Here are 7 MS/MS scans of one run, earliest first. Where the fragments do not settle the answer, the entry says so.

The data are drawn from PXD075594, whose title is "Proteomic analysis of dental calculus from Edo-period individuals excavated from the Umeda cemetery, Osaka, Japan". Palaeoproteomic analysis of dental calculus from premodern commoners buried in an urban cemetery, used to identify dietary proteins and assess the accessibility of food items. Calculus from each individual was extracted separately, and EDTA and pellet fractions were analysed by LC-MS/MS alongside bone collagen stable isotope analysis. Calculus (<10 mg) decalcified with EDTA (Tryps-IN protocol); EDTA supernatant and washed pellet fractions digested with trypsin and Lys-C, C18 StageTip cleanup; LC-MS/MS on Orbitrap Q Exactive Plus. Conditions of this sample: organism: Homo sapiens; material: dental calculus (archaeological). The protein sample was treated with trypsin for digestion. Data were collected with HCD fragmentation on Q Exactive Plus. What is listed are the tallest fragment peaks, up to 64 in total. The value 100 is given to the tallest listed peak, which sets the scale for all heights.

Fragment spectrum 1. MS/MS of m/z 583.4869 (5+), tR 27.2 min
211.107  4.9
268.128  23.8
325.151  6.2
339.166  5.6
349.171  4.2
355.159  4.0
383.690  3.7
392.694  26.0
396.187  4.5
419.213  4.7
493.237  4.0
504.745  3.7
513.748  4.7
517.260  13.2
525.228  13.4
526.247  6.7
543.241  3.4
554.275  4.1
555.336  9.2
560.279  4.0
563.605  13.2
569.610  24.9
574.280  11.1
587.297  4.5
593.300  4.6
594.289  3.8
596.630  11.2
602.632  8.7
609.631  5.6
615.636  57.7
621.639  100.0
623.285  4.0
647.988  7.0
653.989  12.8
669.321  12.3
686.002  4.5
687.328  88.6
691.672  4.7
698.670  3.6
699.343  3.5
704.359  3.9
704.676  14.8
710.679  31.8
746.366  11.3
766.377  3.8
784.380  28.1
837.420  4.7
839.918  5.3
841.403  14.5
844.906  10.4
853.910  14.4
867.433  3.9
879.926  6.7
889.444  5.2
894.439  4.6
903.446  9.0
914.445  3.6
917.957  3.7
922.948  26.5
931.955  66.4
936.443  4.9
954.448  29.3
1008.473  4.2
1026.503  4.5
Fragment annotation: internal PP(ox) at 211.107; internal GPP(ox) at 268.128; internal GPP(ox)G at 325.151; b(4)-NH3 at 355.159; y(8)-H2O^2+ at 383.690; y(8)^2+ at 392.694; b(11)-H2O^2+ at 504.745; b(11)^2+ at 513.748; y(5) at 517.260; b(18)^3+ at 569.610; y(6) at 574.280; b(19)^3+ at 602.632; b(20)^3+ at 621.639; b(21)^3+ at 653.989; y(7)-H2O at 669.321; y(7) at 687.328; b(22)^3+ at 691.672; b(15)^2+ at 704.359; b(23)^3+ at 710.679; y(8)-H2O at 766.377; y(8) at 784.380; y(9) at 841.403; b(18)-H2O^2+ at 844.906; b(18)^2+ at 853.910; b(19)-H2O^2+ at 894.439; b(19)^2+ at 903.446; b(20)-H2O^2+ at 922.948; b(20)^2+ at 931.955; y(10)-H2O at 936.443; y(10) at 954.448; b(11)-H2O at 1008.473
Peptide call: EGGKGPRGETGPAGRP(ox)GEVGPP(ox)GPP(ox)GP(ox)AGEK [outside chance, 35%]; alternatively something unlisted [favoured, 65%]
Precursor neutral mass: 2912.398 Da

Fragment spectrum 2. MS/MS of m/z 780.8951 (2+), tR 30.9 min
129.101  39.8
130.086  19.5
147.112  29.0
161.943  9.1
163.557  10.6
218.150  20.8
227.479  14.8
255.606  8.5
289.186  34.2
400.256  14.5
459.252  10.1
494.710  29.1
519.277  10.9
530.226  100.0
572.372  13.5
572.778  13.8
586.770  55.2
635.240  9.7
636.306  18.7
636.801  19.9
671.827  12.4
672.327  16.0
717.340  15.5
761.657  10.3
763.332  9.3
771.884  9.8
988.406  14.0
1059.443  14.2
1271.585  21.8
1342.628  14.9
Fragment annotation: y(1)-H2O at 129.101; y(1)-NH3 at 130.086; y(1) at 147.112; y(2) at 218.150; y(3) at 289.186; y(9)^2+ at 459.252; b(8)^2+ at 494.710; b(9)^2+ at 530.226; y(6) at 572.372; b(10)^2+ at 586.770; b(11)^2+ at 636.306; b(12)^2+ at 671.827; b(12)^2+ isotope at 672.327; precursor-NH3^2+ at 771.884; b(8) at 988.406; b(9) at 1059.443; b(11) at 1271.585; b(12) at 1342.628
Peptide call: REYHGETDALVAAK at M+1 [secure, 99%]
Modified residues: none
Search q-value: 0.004
Precursor neutral mass: 1559.776 Da (M+1 peak)
Order taken from the database: R1-G5, E6-D8

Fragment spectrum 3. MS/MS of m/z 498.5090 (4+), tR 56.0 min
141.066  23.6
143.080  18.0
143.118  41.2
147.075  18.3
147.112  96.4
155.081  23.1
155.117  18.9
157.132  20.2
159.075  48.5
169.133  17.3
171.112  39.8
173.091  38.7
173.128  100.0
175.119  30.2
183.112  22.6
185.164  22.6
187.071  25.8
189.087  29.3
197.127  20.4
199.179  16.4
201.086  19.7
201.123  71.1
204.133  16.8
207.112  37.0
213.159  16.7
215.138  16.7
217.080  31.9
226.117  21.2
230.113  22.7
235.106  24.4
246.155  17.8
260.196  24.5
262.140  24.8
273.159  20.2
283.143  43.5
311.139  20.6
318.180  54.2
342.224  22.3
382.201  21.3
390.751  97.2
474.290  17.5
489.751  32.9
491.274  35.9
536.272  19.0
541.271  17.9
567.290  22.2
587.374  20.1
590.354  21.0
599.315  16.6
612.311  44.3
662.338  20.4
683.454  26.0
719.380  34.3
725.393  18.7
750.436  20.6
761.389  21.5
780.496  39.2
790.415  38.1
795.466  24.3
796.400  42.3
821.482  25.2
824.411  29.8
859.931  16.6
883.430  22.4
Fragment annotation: y(1) at 147.112; a(2) at 173.128; b(2)-H2O at 183.112; b(2) at 201.123; internal SAA at 230.113; internal FVA at 318.180; y(3)-H2O at 342.224; y(4) at 491.274; y(6) at 719.380; y(7) at 790.415; y(14)^2+ at 824.411; y(15)^2+ at 859.931
Peptide call: LSAAASHRC(cam)FVAEVMGRK at M+1 [probable, 90%]
Modified residues: carbamidomethylation on C9
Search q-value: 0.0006
Precursor neutral mass: 1990.007 Da (M+1 peak)
Order taken from the database: L1-S2, A5-V11, E13-V14, M15-R17

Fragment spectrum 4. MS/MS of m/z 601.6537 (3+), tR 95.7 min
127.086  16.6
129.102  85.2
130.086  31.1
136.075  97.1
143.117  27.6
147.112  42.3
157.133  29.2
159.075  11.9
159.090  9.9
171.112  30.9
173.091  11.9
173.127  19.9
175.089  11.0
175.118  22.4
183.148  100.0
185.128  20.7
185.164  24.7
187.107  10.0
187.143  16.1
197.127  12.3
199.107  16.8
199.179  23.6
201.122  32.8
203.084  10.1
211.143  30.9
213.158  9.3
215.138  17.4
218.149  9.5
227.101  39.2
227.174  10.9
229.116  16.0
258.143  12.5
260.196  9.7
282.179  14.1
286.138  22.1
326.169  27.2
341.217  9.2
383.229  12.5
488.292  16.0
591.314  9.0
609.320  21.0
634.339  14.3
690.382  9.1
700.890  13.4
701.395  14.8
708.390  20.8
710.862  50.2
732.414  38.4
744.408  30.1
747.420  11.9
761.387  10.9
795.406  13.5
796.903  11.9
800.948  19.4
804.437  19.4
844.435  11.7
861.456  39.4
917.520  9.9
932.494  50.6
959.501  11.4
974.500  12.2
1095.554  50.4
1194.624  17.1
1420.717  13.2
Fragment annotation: nothing assigned
Peptide call: unidentified
Precursor neutral mass: 1801.939 Da

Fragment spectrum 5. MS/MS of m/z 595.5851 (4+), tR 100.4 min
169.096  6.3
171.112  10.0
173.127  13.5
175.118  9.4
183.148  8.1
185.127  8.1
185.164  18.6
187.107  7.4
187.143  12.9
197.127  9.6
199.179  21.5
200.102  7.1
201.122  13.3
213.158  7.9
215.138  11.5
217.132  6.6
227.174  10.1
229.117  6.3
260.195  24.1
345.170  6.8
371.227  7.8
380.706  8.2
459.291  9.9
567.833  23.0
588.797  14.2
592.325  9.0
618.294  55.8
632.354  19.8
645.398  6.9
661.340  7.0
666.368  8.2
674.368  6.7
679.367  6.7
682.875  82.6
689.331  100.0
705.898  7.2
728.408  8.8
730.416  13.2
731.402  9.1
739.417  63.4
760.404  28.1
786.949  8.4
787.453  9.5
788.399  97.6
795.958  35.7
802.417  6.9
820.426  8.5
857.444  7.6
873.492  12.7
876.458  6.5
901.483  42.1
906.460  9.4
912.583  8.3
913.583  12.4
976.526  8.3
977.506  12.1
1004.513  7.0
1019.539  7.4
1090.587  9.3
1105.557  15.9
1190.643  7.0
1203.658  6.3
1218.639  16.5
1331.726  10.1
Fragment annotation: internal SV-H2O at 169.096; internal AV at 171.112; internal LS-CO at 173.127; internal VL-CO at 185.164; internal SV at 187.107; internal LT-CO at 187.143; internal LT-H2O at 197.127; internal LL-CO at 199.179; internal QA at 200.102; internal LS at 201.122; internal VL at 213.158; internal LT at 215.138; internal LL at 227.174; y(2) at 260.195; b(6)^2+ at 345.170; y(3)-NH3 at 371.227; y(4) at 459.291; y(10)^2+ at 567.833; b(5) at 618.294; y(11)^2+ at 632.354; a(6) at 661.340; y(12)-NH3^2+ at 674.368; y(12)^2+ at 682.875; b(6) at 689.331; y(13)-H2O^2+ at 730.416; y(13)^2+ at 739.417; a(7) at 760.404; y(14)-H2O^2+ at 786.949; y(14)-NH3^2+ at 787.453; b(7) at 788.399; y(14)^2+ at 795.958; b(14)-NH3^2+ at 802.417; a(8) at 873.492; b(8) at 901.483
Peptide call: FRQADAVLLTEYRGLSVAQLK at M+1 [secure, 99%]
Modified residues: none
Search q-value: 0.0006
Precursor neutral mass: 2378.311 Da (M+1 peak)
Order taken from the database: F1-D5, Y12-V17, A18-Q19, L20-K21

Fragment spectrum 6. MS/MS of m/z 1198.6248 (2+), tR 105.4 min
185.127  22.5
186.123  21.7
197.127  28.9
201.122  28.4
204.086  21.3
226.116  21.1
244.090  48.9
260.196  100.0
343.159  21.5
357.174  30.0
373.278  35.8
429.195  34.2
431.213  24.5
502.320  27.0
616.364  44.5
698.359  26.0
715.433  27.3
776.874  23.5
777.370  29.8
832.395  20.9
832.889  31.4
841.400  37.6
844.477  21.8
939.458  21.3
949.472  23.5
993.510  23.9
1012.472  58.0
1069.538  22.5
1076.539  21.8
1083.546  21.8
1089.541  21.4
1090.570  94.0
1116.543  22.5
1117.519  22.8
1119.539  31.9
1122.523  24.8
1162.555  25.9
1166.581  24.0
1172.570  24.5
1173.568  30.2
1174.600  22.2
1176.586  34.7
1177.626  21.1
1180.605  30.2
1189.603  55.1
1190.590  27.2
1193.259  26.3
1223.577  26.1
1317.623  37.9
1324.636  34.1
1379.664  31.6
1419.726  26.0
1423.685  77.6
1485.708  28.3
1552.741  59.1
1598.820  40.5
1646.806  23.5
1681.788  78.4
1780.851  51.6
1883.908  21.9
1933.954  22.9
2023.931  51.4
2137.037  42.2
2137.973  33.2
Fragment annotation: internal TV at 201.122; internal NE at 244.090; y(2) at 260.196; internal EVN at 343.159; internal NEI at 357.174; y(3) at 373.278; b(4) at 431.213; y(4) at 502.320; y(5) at 616.364; y(6) at 715.433; b(14)^2+ at 776.874; b(14)^2+ isotope at 777.370; b(15)-H2O^2+ at 832.395; b(15)-NH3^2+ at 832.889; b(15)^2+ at 841.400; y(7) at 844.477; b(9) at 993.510; b(18)^2+ at 1012.472; y(19)^2+ at 1090.570; b(20)-H2O^2+ at 1116.543; b(10) at 1122.523; precursor-H2O^2+ at 1189.603; b(11) at 1223.577; b(12) at 1324.636; b(13) at 1423.685; b(14) at 1552.741; b(15) at 1681.788; b(16) at 1780.851; b(18) at 2023.931; b(19) at 2137.037
Peptide call: TDLTFTASRETTVEEVNEILK [probable, 90%]
Modified residues: none
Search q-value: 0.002
Precursor neutral mass: 2395.235 Da
Order taken from the database: T1-D2, L3-T4, F5-R9, L20-K21

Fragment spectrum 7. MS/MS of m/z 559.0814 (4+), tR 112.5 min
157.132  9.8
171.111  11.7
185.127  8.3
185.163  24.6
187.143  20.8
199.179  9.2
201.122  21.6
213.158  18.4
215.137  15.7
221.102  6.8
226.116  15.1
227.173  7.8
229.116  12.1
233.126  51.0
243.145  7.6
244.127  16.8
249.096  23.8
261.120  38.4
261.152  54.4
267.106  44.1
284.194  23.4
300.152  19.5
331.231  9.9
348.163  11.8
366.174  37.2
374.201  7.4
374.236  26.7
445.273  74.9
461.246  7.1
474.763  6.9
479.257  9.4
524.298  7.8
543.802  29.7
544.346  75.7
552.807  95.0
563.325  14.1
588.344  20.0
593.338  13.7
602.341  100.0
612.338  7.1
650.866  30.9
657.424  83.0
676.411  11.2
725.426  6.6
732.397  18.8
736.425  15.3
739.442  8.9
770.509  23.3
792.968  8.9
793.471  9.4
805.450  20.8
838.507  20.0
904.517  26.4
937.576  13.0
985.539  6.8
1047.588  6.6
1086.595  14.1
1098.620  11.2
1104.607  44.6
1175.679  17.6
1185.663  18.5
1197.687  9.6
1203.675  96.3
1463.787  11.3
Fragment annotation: internal LA-CO at 157.132; internal VA at 171.111; internal LA at 185.127; internal VL-CO at 185.163; internal LL-CO at 199.179; internal Q(deam)V-CO at 201.122; internal VL at 213.158; internal LL at 227.173; internal Q(deam)V at 229.116; internal PY-CO at 233.126; y(2)-H2O at 243.145; y(2)-NH3 at 244.127; b(2)-H2O at 249.096; internal PY at 261.120; y(2) at 261.152; b(2) at 267.106; internal LVA at 284.194; b(3)-H2O at 348.163; b(3) at 366.174; y(3) at 374.236; y(4) at 445.273; b(4)-H2O at 461.246; b(8)^2+ at 474.763; b(4) at 479.257; b(9)^2+ at 524.298; b(10)-H2O^2+ at 543.802; y(5) at 544.346; b(10)^2+ at 552.807; b(11)-H2O^2+ at 593.338; b(11)^2+ at 602.341; b(12)^2+ at 650.866; y(6) at 657.424; b(13)^2+ at 732.397; y(7) at 770.509; b(9) at 1047.588; b(10)-H2O at 1086.595; b(10) at 1104.607; a(11) at 1175.679; b(11)-H2O at 1185.663; b(11) at 1203.675; b(13) at 1463.787
Peptide call: EHVLLARQ(deam)VGVPYILVALNK [probable, 95%]
Modified residues: deamidation on Q8
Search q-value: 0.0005
Precursor neutral mass: 2232.296 Da
Order taken from the database: E1-H2, L5-Q8, N19-K20